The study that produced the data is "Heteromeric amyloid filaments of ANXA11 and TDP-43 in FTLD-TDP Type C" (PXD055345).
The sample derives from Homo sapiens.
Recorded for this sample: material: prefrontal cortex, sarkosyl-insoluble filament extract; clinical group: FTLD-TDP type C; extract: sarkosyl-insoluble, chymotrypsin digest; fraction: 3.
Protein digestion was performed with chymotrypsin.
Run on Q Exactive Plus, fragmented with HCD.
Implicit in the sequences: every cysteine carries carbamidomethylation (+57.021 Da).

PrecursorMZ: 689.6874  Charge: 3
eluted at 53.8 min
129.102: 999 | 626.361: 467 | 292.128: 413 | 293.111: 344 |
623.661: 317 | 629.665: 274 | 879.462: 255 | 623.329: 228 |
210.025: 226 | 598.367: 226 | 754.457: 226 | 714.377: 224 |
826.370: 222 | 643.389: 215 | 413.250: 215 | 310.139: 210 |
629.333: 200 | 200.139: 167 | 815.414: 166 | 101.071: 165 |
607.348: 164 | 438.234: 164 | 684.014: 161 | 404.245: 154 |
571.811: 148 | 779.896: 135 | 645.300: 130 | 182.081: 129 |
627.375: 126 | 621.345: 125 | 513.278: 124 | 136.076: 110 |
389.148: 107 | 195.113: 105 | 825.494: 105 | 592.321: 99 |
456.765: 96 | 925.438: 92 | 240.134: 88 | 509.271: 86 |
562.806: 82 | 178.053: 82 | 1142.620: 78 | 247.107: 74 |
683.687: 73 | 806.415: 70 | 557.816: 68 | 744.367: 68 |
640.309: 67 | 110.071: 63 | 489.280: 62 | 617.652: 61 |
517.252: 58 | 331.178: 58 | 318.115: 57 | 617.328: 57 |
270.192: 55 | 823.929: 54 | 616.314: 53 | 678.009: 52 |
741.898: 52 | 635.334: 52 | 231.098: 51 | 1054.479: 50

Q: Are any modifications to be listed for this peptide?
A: No modification to report.

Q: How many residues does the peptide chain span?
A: 18 residues in total.

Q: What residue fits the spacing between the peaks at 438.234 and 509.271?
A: The match is alanine (A): gap 71.037, residue mass 71.037.

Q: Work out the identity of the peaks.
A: {"imm(Q)": 101.07, "imm(Y)": 136.08, "y1": 182.08, "internal KA": 200.14, "internal TE": 231.10, "b2": 270.19, "y2-H2O": 292.13, "y2-NH3": 293.11, "y2": 310.14, "internal MAK": 331.18, "internal GEMA": 389.15, "b7-H2O++": 404.25, "b7++": 413.25, "y3": 438.23, "b8++": 456.77, "y4": 509.27, "b4": 513.28, "b10-H2O++": 562.81, "b10++": 571.81, "a5": 598.37, "b11++": 621.35, "b5": 626.36, "y5": 640.31, "parent-H2O+++": 683.69, "parent-NH3+++": 684.01, "b13++": 714.38, "b6": 754.46, "b14++": 779.90, "b15-H2O++": 806.42, "b15++": 815.41, "b7": 825.49, "y7": 826.37, "b16++": 879.46, "y8": 925.44, "y9": 1054.48, "b10": 1142.62}

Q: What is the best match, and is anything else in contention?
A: LRENIKASTEVGEMAKQY (confident, 99%)